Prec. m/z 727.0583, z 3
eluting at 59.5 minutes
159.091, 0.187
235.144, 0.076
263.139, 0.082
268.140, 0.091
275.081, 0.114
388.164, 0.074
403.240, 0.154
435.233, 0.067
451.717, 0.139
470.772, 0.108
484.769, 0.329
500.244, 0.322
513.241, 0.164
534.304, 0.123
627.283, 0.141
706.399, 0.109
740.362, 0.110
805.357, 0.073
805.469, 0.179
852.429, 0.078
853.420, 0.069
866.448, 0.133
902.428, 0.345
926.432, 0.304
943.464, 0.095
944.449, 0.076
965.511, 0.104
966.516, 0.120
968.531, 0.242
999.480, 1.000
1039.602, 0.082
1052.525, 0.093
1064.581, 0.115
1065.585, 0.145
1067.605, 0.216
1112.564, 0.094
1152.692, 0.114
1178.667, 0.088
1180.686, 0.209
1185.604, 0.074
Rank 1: GPVRAPQVYVLPPPAEEMTK
Certainty: good, 90%
Mods: none
Chemical formula: C99H159N25O28S
Mass error: +1.1 ppm
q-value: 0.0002
Measured neutral mass: 2178.153 Da
Fragment assignments: y9 (999.480); y8 (902.428); b9(2+) (484.769); y9(2+) (500.244); b9 (968.531); b10 (1067.605); b11 (1180.686); b8 (805.469); b8(2+) (403.240); y8(2+) (451.717); b10(2+) (534.304); a11 (1152.692); b7 (706.399); y10 (1112.564); a10 (1039.602); int(VY) (263.139); int(VY-28) (235.144)

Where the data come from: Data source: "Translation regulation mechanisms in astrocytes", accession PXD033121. The sample under study is from Mus musculus. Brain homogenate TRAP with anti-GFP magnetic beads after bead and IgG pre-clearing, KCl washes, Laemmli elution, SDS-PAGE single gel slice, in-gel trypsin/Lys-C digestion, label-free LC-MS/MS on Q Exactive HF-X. Digestion enzyme: trypsin. Fragment ions were generated by HCD.